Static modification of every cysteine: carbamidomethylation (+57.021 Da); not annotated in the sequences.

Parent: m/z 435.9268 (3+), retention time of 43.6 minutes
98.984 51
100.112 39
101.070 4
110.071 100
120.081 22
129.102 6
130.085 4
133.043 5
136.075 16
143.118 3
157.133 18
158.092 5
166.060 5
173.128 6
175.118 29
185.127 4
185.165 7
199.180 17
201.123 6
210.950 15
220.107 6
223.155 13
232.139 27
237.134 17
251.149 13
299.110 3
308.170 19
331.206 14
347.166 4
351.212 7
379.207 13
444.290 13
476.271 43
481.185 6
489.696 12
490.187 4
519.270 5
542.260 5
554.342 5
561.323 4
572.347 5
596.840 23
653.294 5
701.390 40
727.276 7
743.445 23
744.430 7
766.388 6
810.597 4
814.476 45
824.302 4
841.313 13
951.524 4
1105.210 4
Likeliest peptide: [+42.0106]-ALKHLEQIRR (80%) or other (20%)
Peak identities:
110.071 → imm H
814.476 → y6+
476.271 → y7++
175.118 → y1+
351.212 → y5++
158.092 → y1-NH3+
101.070 → imm Q

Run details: Organism(s): Homo sapiens. Experimental condition: material: urine; method: MStern blot, Q Exactive, 75 min gradient, DDA. The spectra were recorded with HCD fragmentation.